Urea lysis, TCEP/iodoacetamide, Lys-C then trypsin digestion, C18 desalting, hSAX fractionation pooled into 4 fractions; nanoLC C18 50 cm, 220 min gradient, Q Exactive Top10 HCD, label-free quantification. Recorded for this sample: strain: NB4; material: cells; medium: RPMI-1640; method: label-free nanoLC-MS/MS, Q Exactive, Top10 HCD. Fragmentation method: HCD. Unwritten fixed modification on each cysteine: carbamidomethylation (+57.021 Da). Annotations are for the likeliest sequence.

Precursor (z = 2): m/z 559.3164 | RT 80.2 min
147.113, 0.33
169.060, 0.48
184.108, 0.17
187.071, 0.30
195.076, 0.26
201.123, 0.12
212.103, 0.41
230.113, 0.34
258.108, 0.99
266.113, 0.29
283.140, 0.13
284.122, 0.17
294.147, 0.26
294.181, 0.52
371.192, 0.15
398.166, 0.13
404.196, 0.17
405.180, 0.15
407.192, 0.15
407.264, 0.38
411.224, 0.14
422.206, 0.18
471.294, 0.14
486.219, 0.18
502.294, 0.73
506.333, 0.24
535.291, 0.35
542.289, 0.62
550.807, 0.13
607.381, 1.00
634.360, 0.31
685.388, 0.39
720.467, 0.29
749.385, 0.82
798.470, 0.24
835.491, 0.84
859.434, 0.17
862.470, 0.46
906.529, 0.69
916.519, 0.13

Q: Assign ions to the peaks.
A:
  147.113 y1 +K
  294.181 y2 +F
  407.264 y3 +L
  506.333 y4 +V
  607.381 y5 +T
  720.467 y6 +I
  835.491 y7 +D
  906.529 y8 +A
  502.294 y9++ +P
  212.103 b2 +NP
  283.140 b3 +A
  398.166 b4 +D
  195.076 b2-NH3
  266.113 b3-NH3
  184.108 a2
  550.807 parent-NH3++
  187.071 int(AD)
  201.123 int(TV)
  284.122 int(PAD)

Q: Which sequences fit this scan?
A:
- NPADITVLFK - confident